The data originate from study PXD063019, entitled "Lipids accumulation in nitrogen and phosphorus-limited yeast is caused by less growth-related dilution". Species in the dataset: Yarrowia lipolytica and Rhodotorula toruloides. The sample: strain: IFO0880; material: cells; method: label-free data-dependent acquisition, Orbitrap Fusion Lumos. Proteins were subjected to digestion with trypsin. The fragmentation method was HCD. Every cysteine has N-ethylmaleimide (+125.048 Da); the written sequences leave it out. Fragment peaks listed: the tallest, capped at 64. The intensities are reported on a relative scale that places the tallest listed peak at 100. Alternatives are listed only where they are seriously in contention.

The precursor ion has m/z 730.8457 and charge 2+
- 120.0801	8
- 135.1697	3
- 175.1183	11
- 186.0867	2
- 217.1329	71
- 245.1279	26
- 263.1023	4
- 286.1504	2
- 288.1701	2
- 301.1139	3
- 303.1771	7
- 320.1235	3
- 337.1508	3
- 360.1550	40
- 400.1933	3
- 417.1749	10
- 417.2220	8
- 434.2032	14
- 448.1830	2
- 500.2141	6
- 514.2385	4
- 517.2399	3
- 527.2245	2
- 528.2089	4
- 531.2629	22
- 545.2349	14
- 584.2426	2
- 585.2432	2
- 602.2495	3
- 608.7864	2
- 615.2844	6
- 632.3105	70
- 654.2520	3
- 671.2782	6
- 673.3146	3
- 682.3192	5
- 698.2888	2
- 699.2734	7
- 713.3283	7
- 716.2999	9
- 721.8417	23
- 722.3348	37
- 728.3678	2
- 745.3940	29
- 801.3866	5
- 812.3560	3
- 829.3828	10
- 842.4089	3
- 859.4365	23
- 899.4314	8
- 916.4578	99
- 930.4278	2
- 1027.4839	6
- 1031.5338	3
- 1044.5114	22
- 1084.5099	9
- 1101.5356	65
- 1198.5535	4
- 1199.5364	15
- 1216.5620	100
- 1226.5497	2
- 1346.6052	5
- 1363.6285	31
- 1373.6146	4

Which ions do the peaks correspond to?
175.1183,y1
303.1771,y2
417.2220,y3
531.2629,y4
632.3105,y5
745.3940,y6
859.4365,y7
916.4578,y8
1044.5114,y9
1101.5356,y10
1216.5620,y11
608.7864,y11^2
1363.6285,y12
682.3192,y12^2
245.1279,b2
360.1550,b3
417.1749,b4
545.2349,b5
716.2999,b7
829.3828,b8
930.4278,b9
286.1504,y2-17
400.1933,y3-17
514.2385,y4-17
615.2844,y5-17
728.3678,y6-17
842.4089,y7-17
899.4314,y8-17
1027.4839,y9-17
1084.5099,y10-17
1198.5535,y11-18
1199.5364,y11-17
1346.6052,y12-17
673.3146,y12-18^2
527.2245,b5-18
528.2089,b5-17
584.2426,b6-18
698.2888,b7-18
699.2734,b7-17
812.3560,b8-17
217.1329,a2
517.2399,a5
801.3866,a8
721.8417,p-18^2
722.3348,p-17^2
186.0867,int GQ
263.1023,int FD
301.1139,int DGQ
320.1235,int FDG
448.1830,int FDGQ
120.0801,imm F

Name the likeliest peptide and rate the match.
PFDGQGNITNNQR
Match confidence: high, 99%
Runners-up: -